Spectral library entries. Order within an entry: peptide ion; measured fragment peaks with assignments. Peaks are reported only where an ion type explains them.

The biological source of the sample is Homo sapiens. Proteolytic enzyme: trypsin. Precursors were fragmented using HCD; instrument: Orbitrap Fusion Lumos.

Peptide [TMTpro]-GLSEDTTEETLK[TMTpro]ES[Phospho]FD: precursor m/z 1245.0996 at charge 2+
305.214: 0.08 = tag ion
362.236: 0.04 = b1
447.324: 0.02 = a2
475.320: 0.07 = b2
562.352: 0.06 = b3
691.394: 0.05 = b4
806.421: 0.16 = b5
907.468: 0.04 = b6
911.478: 0.11 = y5-H3PO4
957.020: 0.19 = b12 2+
1008.516: 0.05 = b7
1009.455: 0.02 = y5
1021.542: 0.11 = b13 2+
1024.561: 0.06 = y6-H3PO4
1056.052: 0.12 = b14-H3PO4 2+
1125.608: 0.06 = y7-H3PO4
1129.585: 0.08 = b15-H3PO4 2+
1137.557: 0.07 = b8
1196.102: 1.00 = precursor-H3PO4 2+
1236.088: 0.03 = precursor-H2O 2+
1254.651: 0.04 = y8-H3PO4
1266.600: 0.08 = b9
1349.638: 0.03 = b10-H2O
1367.646: 0.07 = b10
1383.694: 0.03 = y9-H3PO4
1462.721: 0.04 = b11-H2O
1480.729: 0.07 = b11
1484.737: 0.02 = y10-H3PO4
1585.789: 0.06 = y11-H3PO4
1700.816: 0.02 = y12-H3PO4
Posterior probability: 0.99

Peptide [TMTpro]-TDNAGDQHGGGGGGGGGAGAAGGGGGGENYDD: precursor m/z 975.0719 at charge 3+
110.071: 0.07 = imm(H)
136.075: 0.20 = imm(Y)
187.071: 0.07 = internal-GE
244.092: 0.08 = internal-DQ
249.071: 0.07 = y2
250.118: 0.20 = internal-NY-CO
251.102: 0.07 = internal-YD-CO
278.113: 0.17 = internal-NY
279.097: 0.14 = internal-YD
301.114: 0.11 = internal-DNA
358.135: 0.08 = internal-DNAG
393.140: 0.06 = internal-NYD
406.262: 0.07 = b1
412.134: 0.07 = y3
521.289: 0.24 = b2
572.271: 0.09 = b8 2+
600.781: 0.15 = b9 2+
629.292: 0.13 = b10 2+
635.331: 0.10 = b3
657.803: 0.13 = b11 2+
686.313: 0.14 = b12 2+
706.368: 0.12 = b4
714.824: 0.16 = b13 2+
743.335: 0.20 = b14 2+
763.389: 0.08 = b5
771.845: 0.21 = b15 2+
800.356: 0.24 = b16 2+
828.866: 0.57 = b17 2+
855.379: 0.07 = b18-H2O 2+
864.385: 0.49 = b18 2+
878.416: 0.63 = b6
883.304: 0.06 = y9
883.890: 0.10 = b19-H2O 2+
892.895: 1.00 = b19 2+
919.408: 0.10 = b20-H2O 2+
928.414: 0.88 = b20 2+
954.927: 0.08 = b21-H2O 2+
963.932: 0.52 = b21 2+
992.443: 0.21 = b22 2+
997.347: 0.11 = y11
1006.474: 0.40 = b7
1020.953: 0.16 = b23 2+
1049.462: 0.14 = b24 2+
1068.383: 0.09 = y12
1077.974: 0.11 = b25 2+
1106.484: 0.08 = b26 2+
1115.538: 0.10 = a8
1134.996: 0.06 = b27 2+
1143.533: 0.28 = b8
1199.516: 0.07 = b28 2+
1200.551: 0.08 = b9
1256.539: 0.06 = b29 2+
1257.571: 0.06 = b10
Posterior probability: 0.99